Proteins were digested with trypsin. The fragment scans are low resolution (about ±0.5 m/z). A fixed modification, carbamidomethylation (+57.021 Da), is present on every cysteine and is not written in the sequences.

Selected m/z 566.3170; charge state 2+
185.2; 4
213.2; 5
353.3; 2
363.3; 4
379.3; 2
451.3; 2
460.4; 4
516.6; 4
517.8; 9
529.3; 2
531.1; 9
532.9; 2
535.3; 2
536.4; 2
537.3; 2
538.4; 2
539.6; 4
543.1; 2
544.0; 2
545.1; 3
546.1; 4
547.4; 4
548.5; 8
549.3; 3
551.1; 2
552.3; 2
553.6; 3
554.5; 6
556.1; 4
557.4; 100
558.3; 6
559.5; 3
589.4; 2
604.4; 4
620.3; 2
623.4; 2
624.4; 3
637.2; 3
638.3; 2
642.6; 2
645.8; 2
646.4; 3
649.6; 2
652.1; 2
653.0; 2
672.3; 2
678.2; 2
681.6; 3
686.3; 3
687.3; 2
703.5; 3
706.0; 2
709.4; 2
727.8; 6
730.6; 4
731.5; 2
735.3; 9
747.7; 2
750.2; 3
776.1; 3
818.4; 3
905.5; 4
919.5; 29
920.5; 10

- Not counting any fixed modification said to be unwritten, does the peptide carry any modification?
  No, none.

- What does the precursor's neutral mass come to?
  1130.619 Da, calculated as (m/z − 1.00728) × 2.

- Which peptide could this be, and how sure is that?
  VLTDNSELLK
ID confidence: 95%

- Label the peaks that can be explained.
  185.2 a(2), 213.2 b(2), 460.4 y(8) 2+, 557.4 prec-H2O 2+, 686.3 y(6)-NH3, 703.5 y(6), 818.4 y(7), 919.5 y(8), 920.5 y(8) iso1

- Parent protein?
  FBA domain-containing protein (A0A8W8M235), residues 1198 to 1207; it is shared, with other genes numbering 1.

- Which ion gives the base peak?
  m/z 557.4 is prec-H2O 2+: the whole peptide after loss of water.

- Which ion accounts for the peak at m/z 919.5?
  The ion y(8) gives the peak at m/z 919.5; it corresponds to the last 8 residues (TDNSELLK), charge 1+.

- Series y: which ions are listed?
  y6, y7 and y8.